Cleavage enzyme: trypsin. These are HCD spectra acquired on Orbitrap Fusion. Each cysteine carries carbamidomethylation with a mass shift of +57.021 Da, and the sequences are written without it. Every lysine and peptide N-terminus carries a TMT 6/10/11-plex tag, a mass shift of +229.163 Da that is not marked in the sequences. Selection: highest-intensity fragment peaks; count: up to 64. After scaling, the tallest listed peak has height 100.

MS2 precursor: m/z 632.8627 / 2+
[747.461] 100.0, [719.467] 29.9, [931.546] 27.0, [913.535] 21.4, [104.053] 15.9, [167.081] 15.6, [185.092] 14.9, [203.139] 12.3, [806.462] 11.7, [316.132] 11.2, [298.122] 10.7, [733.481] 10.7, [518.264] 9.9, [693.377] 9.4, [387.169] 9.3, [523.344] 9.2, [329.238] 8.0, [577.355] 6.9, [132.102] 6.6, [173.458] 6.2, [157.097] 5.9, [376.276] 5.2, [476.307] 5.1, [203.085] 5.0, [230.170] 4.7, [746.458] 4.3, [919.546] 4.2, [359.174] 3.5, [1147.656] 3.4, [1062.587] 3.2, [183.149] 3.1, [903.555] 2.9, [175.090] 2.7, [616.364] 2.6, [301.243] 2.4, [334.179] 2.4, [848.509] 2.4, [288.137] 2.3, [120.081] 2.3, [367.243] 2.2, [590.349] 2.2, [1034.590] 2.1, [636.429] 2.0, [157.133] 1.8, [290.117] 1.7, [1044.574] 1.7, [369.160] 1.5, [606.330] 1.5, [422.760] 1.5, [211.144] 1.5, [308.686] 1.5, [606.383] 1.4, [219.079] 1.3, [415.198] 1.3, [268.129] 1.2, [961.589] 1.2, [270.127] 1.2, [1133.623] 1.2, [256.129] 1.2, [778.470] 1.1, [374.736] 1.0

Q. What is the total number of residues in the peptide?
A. It contains 10 residues.

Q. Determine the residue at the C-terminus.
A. Leucine or isoleucine, L/I.

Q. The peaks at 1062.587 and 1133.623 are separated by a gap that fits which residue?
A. For a gap of 71.036, the match is alanine (A), with residue mass 71.037.

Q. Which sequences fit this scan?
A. VFTGIPSMAL
Estimated confidence: near certain, 99%

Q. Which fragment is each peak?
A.
imm M	104.053
imm F	120.081
y1	132.102
int. PS-CO	157.097
int. PS-H2O	167.081
int. MA-CO	175.090
int. IP-CO	183.149
int. PS	185.092
int. MA	203.085
y2	203.139
int. IP	211.144
int. SM	219.079
whole tag	230.170
int. SMA	290.117
int. PSM-H2O	298.122
a1	301.243
int. PSM	316.132
b1	329.238
y3	334.179
int. PSMA	387.169
b2	476.307
y5	518.264
b3	577.355
b4-H2O	616.364
a5	719.467
b5	747.461
a7	903.555
b7-H2O	913.535
b7	931.546
a8	1034.590
b8-H2O	1044.574
b8	1062.587
b9	1133.623

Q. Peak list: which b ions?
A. b1, b2, b3, b5, b7, b8 and b9.